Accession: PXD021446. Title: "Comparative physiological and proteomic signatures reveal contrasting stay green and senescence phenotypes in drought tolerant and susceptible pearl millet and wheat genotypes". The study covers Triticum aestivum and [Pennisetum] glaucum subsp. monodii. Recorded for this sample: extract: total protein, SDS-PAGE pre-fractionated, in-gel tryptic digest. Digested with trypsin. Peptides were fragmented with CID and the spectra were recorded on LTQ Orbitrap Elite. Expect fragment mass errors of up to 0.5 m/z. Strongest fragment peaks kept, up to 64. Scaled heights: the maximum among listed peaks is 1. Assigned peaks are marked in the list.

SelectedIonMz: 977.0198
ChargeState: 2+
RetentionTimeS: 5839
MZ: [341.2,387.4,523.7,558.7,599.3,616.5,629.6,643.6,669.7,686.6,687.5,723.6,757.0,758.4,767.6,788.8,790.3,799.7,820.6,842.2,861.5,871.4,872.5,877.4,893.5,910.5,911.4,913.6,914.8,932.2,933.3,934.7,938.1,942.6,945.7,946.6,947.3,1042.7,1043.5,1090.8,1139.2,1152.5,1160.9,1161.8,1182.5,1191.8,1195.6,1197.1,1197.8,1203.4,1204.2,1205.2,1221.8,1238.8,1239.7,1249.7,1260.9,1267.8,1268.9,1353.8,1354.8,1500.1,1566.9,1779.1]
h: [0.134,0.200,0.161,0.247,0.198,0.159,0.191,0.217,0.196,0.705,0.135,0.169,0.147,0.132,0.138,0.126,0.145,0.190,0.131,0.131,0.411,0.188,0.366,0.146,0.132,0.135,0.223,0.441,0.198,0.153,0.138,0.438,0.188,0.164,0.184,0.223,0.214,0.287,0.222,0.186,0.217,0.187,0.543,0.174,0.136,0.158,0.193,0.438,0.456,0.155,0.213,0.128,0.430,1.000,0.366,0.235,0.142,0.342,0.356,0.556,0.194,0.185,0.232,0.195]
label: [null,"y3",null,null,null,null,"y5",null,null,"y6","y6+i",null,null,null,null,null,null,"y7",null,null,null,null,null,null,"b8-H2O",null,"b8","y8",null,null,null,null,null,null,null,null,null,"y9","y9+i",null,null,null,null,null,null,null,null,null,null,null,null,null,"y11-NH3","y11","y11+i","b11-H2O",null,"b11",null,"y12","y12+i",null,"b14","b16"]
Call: EVELEDPVENIGAK(carb)LVR
Confidence: good, 90%
Modifications: carbamylation on K14
Elemental formula: C84H141N23O30
Monoisotopic mass: 1952.0215 Da
Error: +1.8 ppm
Bonds covered: 9 of 16
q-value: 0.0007
Neutral mass: 1952.025 Da